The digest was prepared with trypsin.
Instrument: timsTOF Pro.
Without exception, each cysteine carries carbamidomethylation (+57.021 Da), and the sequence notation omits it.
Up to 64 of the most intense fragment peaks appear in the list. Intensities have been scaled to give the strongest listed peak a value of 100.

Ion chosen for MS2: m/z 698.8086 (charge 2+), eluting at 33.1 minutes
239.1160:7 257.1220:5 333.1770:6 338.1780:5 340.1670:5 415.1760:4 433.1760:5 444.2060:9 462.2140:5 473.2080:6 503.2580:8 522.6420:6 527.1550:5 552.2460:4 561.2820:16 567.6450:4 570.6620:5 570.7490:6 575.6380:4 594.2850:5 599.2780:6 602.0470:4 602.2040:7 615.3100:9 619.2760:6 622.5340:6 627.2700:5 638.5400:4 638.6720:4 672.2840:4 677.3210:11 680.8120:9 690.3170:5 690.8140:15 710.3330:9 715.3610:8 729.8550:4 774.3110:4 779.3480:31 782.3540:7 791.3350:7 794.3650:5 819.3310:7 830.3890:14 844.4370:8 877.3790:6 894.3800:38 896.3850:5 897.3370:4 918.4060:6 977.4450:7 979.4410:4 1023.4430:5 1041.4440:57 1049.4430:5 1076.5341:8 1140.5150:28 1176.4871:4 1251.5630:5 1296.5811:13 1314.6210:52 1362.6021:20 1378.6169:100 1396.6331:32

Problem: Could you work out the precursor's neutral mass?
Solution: 1395.603 Da; that is (m/z − 1.00728) times 2.

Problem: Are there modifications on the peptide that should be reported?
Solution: Yes - oxidation on M7.

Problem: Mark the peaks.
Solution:
m/z 333.1770: y3 +EGK
m/z 462.2140: y4 +E
m/z 561.2820: y5 +V
m/z 779.3480: y7 +AM[+15.9949]
m/z 894.3800: y8 +D
m/z 1041.4440: y9 +F
m/z 1140.5150: y10 +V
m/z 257.1220: b2 +QQ
m/z 503.2580: b4 +VF
m/z 444.2060: y4-H2O
m/z 977.4450: y9-CH4SO
m/z 1023.4430: y9-H2O
m/z 338.1780: b3-H2O
m/z 672.2840: b6-NH3
m/z 819.3310: b7-NH3
m/z 1176.4871: b10-NH3
m/z 1396.6331: precursor
m/z 415.1760: internal VEEG

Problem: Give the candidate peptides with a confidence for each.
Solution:
1. QQVFDAM[+15.9949]VEEGK	very likely, 90%

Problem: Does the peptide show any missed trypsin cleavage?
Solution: The peptide contains none.

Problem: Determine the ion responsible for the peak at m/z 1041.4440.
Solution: The ion at m/z 1041.4440 is y9, corresponding to the last 9 residues (FDAMVEEGK), charge 1+.

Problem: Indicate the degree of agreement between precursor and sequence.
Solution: The deviation from the calculated m/z of 698.8243 is -22.5 ppm.